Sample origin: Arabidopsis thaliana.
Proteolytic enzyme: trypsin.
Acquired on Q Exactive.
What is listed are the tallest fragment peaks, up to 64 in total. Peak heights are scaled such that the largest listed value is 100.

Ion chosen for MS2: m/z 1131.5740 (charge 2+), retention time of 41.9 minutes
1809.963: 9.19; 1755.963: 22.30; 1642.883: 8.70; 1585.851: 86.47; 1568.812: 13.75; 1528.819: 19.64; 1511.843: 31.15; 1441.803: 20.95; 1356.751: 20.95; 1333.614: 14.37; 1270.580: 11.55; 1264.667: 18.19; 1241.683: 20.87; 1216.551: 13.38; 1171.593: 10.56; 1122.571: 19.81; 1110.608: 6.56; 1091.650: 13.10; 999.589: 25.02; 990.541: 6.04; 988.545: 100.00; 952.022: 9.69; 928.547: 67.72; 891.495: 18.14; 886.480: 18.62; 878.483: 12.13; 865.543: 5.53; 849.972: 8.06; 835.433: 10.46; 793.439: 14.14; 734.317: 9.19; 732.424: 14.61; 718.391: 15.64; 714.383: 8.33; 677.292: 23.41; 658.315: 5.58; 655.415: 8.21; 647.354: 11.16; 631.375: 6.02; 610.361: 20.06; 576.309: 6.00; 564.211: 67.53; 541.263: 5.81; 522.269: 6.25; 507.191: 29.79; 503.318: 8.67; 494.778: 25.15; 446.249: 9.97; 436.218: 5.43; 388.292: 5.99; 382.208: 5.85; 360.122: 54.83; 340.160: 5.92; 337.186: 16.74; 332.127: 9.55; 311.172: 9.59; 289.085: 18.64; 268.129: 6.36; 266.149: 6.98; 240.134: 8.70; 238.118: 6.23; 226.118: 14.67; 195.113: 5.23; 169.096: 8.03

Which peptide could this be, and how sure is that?
(+42.01)-MDAFGIGSSLNQAPVTQDLKK (prob. 99%)

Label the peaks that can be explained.
AP internal = 169.096; b(2) = 289.085; a(3) = 332.127; b(3) = 360.122; y(3) = 388.292; y(4) = 503.318; b(4) = 507.191; PVTQD internal = 541.263; b(5) = 564.211; y(5) = 631.375; b(6) = 677.292; y(6) = 732.424; b(7) = 734.317; y(15)^2+ = 793.439; y(16)^2+ = 849.972; y(17)^2+ = 878.483; y(8) = 928.547; y(18)^2+ = 952.022; y(9) = 999.589; y(10)-NH3 = 1110.608; prec-H2O^2+ = 1122.571; y(11) = 1241.683; y(13) = 1441.803; y(14) = 1528.819; y(15)-NH3 = 1568.812; y(15) = 1585.851; y(17) = 1755.963

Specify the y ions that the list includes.
y3, y4, y5, y6, y8, y9, y11, y13, y14, y15, y16, y17 and y18.

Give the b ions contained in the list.
b2, b3, b4, b5, b6 and b7.

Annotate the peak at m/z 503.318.
m/z 503.318, ion y(4), the last 4 residues (DLKK), charge 1+.